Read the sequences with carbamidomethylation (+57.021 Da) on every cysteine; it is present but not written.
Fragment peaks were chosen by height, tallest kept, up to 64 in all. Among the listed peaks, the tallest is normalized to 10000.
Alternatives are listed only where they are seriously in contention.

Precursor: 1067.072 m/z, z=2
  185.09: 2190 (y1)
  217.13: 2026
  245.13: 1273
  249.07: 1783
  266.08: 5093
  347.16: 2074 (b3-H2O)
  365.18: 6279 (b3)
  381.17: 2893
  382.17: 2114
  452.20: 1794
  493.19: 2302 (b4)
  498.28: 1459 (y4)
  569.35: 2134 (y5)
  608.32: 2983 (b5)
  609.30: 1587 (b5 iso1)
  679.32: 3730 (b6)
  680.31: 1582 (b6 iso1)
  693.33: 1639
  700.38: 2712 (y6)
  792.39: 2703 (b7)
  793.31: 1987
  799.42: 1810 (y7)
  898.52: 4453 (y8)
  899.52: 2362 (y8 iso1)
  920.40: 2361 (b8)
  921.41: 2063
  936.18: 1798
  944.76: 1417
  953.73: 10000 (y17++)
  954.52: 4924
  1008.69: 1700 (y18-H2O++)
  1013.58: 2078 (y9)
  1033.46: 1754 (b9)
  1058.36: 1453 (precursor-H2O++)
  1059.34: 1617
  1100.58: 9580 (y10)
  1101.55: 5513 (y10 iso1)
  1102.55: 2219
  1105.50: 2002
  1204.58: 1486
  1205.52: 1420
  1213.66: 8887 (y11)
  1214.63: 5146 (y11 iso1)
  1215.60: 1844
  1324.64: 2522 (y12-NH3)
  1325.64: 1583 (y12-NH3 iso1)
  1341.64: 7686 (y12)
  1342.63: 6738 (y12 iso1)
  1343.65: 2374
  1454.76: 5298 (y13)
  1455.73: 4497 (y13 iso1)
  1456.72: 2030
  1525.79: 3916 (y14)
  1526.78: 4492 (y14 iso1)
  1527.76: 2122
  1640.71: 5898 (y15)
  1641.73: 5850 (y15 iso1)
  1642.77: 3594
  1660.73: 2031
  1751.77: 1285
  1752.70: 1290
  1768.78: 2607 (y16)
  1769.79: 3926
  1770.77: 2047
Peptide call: VQHQDALQISDVVMASLLR[Label:13C(6)15N(4)]
Est. probability: 0.99
Calculated monoisotopic mass: 2132.1287 Da; Explained intensity: 69%; Source protein: Importin subunit beta-1 (KPNB1, Q14974); Position in protein: 595-613; Taxon: Homo sapiens

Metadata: The material is from Homo sapiens. Tandem mass spectra were obtained on Orbitrap Fusion. The fragment scans are low resolution (about ±0.5 m/z).